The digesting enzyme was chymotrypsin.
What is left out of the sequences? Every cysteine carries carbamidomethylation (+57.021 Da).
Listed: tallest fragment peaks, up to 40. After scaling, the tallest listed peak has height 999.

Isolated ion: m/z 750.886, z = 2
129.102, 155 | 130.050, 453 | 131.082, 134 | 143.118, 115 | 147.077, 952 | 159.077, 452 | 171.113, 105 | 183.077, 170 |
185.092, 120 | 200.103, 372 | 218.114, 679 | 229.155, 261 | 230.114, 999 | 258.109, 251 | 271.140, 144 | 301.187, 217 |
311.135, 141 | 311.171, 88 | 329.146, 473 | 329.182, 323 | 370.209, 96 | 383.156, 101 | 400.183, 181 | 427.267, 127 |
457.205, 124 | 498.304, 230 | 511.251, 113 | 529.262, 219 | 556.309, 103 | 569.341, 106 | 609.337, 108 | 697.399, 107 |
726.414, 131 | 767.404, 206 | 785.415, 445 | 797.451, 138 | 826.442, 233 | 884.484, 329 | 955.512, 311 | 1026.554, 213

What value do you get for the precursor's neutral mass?
The calculation (m/z − 1.00728) × 2 returns 1499.757 Da.

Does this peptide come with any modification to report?
Nope.

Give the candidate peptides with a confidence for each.
  SAAVEAKQVAAQEAQ, almost certain

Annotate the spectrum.
147.077 (y1), 218.114 (y2), 159.077 (b2), 230.114 (b3), 329.182 (b4), 529.262 (b6), 785.415 (b8), 884.484 (b9), 955.512 (b10), 1026.554 (b11), 130.050 (y1-NH3), 200.103 (y2-H2O), 329.146 (y3-H2O), 457.205 (y4-H2O), 311.171 (b4-H2O), 511.251 (b6-H2O), 767.404 (b8-H2O), 131.082 (a2), 301.187 (a4), 143.118 (internal AV-CO), 171.113 (internal AV), 258.109 (internal QE), 271.140 (internal AAQ), 370.209 (internal QVAA), 400.183 (internal AAQE), 427.267 (internal AKQV)

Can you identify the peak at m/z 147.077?
m/z 147.077 is due to y1, that is, the last residue (Q), charge 1+.

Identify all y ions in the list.
y1 and y2.

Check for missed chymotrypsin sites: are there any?
No, none.

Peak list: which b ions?
b2, b3, b4, b6, b8, b9, b10 and b11.